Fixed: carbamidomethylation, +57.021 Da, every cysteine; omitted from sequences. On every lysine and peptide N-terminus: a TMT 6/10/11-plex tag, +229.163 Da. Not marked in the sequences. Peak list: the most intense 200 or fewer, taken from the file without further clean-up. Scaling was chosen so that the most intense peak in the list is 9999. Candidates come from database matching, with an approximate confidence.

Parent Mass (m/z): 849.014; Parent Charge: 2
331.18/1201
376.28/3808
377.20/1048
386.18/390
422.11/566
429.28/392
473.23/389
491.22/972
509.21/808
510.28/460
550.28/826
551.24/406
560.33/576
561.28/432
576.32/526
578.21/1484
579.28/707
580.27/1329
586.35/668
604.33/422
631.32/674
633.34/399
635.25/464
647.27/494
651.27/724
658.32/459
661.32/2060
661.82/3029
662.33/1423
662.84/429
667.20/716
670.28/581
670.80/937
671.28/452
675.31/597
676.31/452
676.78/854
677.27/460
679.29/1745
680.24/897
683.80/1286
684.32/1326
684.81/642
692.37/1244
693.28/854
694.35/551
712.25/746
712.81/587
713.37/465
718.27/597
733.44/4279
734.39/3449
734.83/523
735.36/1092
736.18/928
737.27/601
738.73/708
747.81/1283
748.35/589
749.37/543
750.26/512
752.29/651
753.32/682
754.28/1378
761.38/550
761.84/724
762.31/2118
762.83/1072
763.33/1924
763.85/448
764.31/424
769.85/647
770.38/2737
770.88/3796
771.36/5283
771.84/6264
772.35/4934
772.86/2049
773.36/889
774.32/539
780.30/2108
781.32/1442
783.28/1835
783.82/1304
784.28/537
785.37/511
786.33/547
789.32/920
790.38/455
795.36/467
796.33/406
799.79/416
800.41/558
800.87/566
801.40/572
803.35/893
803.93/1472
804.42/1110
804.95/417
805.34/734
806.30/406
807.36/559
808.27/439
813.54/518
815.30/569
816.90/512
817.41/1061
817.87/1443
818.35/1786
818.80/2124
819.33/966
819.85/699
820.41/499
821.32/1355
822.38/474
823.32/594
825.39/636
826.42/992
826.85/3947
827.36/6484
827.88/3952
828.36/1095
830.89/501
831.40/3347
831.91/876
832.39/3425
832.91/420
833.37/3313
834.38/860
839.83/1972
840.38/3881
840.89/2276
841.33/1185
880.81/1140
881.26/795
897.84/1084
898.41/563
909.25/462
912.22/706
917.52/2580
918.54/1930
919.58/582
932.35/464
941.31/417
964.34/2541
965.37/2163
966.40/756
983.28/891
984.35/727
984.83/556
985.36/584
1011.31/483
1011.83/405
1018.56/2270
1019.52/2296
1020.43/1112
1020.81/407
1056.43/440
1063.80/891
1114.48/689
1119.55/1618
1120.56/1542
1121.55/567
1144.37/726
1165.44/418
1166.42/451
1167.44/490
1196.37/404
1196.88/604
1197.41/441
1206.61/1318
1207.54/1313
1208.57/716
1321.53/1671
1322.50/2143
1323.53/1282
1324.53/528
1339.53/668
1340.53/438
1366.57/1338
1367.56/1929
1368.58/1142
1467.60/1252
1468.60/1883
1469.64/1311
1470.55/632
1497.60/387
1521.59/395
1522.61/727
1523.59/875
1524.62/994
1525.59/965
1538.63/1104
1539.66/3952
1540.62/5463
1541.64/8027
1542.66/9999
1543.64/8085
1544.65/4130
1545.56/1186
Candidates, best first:
1. TCSTTALKK (99%)
Chemical formula: C65[13C]12H136N15[15N]3O21S
Intensity explained: 16%
Cleavages seen: 7 of 8
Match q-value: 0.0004
Precursor neutral mass: 1696.013 Da
Peak identities: y1 (376.28), y2 (733.44), y4 (917.52), y5 (1018.56), y6 (1119.55), y7 (1206.61), y8 (1366.57), y8++ (683.80), b1 (331.18), b2 (491.22), b3 (578.21), b4 (679.29), b5 (780.30), b7 (964.34), b8 (1321.53), b2-H2O (473.23), b5-H2O (762.31), a3 (550.28), b4-H2O or b8++ (661.32), precursor-H2O++ (839.83), y1 isotope (377.20), b3 isotope (579.28), b4 isotope (680.24), y4 isotope (918.54)

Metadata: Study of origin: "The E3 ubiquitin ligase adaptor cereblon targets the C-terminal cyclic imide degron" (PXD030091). The study covers Homo sapiens and Bos taurus. Sample conditions: strain: MM.1S; material: cells. Proteolysis: trypsin. Tandem mass spectra were obtained on Orbitrap Fusion Lumos by means of CID fragmentation. Low-resolution MS/MS; allow 0.5 m/z on fragment masses.